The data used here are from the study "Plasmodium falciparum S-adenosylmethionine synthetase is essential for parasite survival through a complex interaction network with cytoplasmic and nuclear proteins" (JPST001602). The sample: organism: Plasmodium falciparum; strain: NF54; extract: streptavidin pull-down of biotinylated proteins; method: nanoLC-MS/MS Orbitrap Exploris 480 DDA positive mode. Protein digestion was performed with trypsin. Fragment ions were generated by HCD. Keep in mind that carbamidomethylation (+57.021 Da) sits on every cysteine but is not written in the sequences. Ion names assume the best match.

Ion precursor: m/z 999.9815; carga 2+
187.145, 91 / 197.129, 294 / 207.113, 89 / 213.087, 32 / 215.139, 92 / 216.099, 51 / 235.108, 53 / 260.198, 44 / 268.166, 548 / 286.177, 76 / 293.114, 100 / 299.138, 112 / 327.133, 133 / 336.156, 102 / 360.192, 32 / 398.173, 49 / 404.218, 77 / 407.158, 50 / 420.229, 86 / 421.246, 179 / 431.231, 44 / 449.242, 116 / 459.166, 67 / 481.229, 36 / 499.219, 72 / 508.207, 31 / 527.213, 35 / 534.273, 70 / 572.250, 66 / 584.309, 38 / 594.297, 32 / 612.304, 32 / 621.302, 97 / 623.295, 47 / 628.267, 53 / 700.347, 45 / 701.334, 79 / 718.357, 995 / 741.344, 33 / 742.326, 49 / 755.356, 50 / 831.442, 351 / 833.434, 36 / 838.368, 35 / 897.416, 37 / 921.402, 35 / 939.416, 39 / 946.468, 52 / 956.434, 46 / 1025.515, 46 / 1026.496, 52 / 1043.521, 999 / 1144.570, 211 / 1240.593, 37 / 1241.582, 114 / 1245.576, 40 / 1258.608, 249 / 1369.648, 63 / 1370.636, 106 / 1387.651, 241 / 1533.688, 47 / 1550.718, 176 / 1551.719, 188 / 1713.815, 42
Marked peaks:
* 187.145 = a2
* 197.129 = b2-H2O
* 207.113 = internal-AY-CO
* 213.087 = internal-PD
* 215.139 = b2
* 216.099 = internal-NT
* 235.108 = internal-AY
* 260.198 = y2
* 268.166 = b3-H2O
* 286.177 = b3
* 293.114 = internal-YE
* 299.138 = internal-PSN
* 327.133 = internal-YY
* 336.156 = internal-TAY
* 398.173 = internal-AYY
* 407.158 = internal-YEN
* 420.229 = y3
* 421.246 = a4
* 431.231 = b4-H2O
* 449.242 = b4
* 459.166 = internal-PSNC
* 499.219 = internal-TAYY
* 508.207 = internal-YENT
* 527.213 = internal-AYYE
* 534.273 = y4
* 572.250 = internal-PSNCI
* 584.309 = a5
* 594.297 = b5-H2O
* 612.304 = b5
* 621.302 = y5
* 700.347 = y6-H2O
* 701.334 = y6-NH3
* 718.357 = y6
* 741.344 = b6
* 831.442 = y7
* 838.368 = b7-NH3
* 939.416 = b8-NH3
* 946.468 = y8
* 956.434 = b8
* 1025.515 = y9-H2O
* 1026.496 = y9-NH3
* 1043.521 = y9
* 1144.570 = y10
* 1240.593 = y11-H2O
* 1241.582 = y11-NH3
* 1258.608 = y11
* 1369.648 = y12-H2O
* 1370.636 = y12-NH3
* 1387.651 = y12
* 1533.688 = y13-NH3
* 1550.718 = y13
* 1551.719 = y13 iso1
What it could be: {"LTAYYENTPDLPSNCIK": "99%"}
Theoretical neutral mass: 1997.9404 Da
Precursor mass error: +4.0 ppm
Share of listed intensity explained: 93%
Cleavages seen: 14 of 16